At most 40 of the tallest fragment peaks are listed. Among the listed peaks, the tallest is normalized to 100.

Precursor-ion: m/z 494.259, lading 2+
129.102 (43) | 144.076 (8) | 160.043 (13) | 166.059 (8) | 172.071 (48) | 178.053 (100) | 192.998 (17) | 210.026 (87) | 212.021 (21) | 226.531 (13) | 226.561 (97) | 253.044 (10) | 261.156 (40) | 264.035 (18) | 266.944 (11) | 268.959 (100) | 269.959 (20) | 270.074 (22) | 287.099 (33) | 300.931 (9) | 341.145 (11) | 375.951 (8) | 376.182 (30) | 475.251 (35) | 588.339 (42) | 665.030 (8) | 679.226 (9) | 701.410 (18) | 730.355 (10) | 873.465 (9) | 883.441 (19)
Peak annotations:
261.156 y2 +NK
376.182 y3 +D
475.251 y4 +V
588.339 y5 +L
701.410 y6 +I
873.465 y8 +GD
172.071 b2 +NG
287.099 b3 +D
129.102 y1-H2O
270.074 b3-NH3
144.076 a2
Proposed peptides:
1. NGDILVDNK, 99%
PTMs: none; Theoretical neutral mass: 986.5033 Da; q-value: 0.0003; Protein match: EF-hand domain-containing protein (ENT78_06540, A0A7V4NFN0); Position in protein: 224-232; Measured neutral mass: 986.503 Da; Stretches of unproven order: N8-K9

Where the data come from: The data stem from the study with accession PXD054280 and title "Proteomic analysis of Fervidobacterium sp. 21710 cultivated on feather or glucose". Recorded for this sample: organism: Fervidobacterium sp; strain: DSM 21710; genome: CP126500. The peptides result from digestion with trypsin. The measurements were made on Orbitrap Exploris 480.